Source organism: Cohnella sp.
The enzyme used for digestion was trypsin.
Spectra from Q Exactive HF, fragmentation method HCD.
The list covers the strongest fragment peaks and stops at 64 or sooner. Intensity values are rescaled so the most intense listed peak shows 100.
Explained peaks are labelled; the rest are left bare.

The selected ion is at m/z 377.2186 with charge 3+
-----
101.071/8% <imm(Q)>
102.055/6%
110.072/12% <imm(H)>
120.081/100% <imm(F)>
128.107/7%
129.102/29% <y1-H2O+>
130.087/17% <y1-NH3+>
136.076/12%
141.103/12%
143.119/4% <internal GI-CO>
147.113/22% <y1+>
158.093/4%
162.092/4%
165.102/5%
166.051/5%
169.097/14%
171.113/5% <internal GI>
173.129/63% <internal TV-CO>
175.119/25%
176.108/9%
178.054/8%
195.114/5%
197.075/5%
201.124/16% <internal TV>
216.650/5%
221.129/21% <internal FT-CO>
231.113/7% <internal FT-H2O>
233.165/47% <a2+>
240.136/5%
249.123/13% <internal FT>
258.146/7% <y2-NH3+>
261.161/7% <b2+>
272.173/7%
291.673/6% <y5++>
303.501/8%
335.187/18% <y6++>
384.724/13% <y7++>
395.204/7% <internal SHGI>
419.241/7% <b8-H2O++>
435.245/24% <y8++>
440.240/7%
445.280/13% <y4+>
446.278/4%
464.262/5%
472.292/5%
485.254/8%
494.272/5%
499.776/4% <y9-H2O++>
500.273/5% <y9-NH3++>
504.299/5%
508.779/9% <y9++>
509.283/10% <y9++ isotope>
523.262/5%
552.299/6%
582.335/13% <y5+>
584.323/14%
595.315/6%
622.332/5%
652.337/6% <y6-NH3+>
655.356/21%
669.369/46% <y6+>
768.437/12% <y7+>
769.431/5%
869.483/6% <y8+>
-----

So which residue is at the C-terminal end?
Lysine, K.

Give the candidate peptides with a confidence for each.
LFTVSHGIQK [confident]

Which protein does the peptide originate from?
Methionine aminopeptidase (map, A0A3D9HUE8, Cohnella phaseoli), residues 143 to 152 (other genes whose proteins hold it: 1).

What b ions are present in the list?
b2.

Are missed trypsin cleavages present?
Missed sites: 0.